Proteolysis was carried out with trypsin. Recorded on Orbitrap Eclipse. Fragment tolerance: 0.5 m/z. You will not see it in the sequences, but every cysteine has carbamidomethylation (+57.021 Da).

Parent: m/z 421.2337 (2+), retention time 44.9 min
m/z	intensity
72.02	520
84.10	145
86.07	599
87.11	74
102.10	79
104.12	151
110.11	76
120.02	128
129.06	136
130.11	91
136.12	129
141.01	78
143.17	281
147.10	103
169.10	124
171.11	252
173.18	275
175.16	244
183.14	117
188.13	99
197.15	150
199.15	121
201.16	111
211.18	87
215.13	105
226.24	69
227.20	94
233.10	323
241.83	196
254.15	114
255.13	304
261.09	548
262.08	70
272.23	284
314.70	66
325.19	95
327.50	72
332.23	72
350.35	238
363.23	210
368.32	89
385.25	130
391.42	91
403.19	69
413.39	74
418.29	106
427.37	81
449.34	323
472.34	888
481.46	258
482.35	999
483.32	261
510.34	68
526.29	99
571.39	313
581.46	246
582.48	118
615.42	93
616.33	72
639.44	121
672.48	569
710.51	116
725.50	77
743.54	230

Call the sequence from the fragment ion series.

The uncharged mass of the precursor at m/z 421.2337 (2+) is 840.453 Da.

From a start of water plus a proton (19.018), the y ions read from the C-terminal end:
y1 175.16: +156.14 = R
y2 272.23: +97.07 = P
y3 385.25: +113.02 = L/I
y4 482.35: +97.10 = P
y5 581.46: +99.11 = V
y6 710.51: +129.05 = E
From: last y ion; to: whole peptide (MH+); difference: 130.95 = M

Match = MEVPLPR, mass (calc.) = 840.453 Da. The mass differences alone cannot distinguish L from I.

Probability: 99%
Peak annotations: 175.16 is y1, 272.23 is y2, 385.25 is y3, 482.35 is y4, 241.83 is y4(2+), 581.46 is y5, 710.51 is y6, 261.09 is b2, 233.10 is a2, 332.23 is a3, 72.02 is Imm-V, 86.07 is Imm-L/I, 483.32 is y4+i, 582.48 is y5+i